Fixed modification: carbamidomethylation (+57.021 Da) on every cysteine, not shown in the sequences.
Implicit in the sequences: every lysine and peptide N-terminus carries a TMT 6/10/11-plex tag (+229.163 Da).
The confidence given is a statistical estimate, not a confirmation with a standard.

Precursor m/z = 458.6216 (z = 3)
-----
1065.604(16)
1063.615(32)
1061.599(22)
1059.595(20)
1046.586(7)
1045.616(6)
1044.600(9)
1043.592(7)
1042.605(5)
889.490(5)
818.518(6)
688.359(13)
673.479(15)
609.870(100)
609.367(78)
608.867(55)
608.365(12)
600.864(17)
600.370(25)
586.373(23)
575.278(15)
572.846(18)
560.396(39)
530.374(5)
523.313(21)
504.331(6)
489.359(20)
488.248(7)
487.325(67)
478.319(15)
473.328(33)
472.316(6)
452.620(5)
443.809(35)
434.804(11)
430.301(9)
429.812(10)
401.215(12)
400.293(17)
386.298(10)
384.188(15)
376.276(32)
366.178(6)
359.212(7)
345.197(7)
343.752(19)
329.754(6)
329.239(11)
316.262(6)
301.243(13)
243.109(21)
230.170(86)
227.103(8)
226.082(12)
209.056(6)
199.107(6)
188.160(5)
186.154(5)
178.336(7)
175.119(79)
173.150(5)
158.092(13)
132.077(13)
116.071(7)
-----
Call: VKLSSPER
Est. probability: 0.99
Mods: only the fixed ones
Elemental formula: C55[13C]8H110N14[15N]2O17
Monoisotopic mass: 1372.8444 Da
Cleavages seen: 6 of 7
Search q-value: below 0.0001
Source protein: Coatomer subunit epsilon (COPE, O14579)
Location: 41-48
Organism: Homo sapiens
Residues whose order the peaks leave open: P6-E7
Fragment ions:
158.092: y1-NH3
175.119: y1
230.170: tag ion
301.243: a1
329.239: b1
343.752: b2++
384.188: y3-NH3
400.293: b3++
401.215: y3
434.804: b4-H2O++
443.809: b4++
452.620: parent-H2O+++
478.319: b5-H2O++
487.325: b5++
488.248: y4
523.313: y7++
575.278: y5
600.370: b7++
688.359: y6
1045.616: y7

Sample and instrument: Sample species: Homo sapiens. Conditions of this sample: material: cultured cells. Proteins were proteolysed with trypsin. Note that the data were acquired on Orbitrap Fusion Lumos with HCD fragmentation.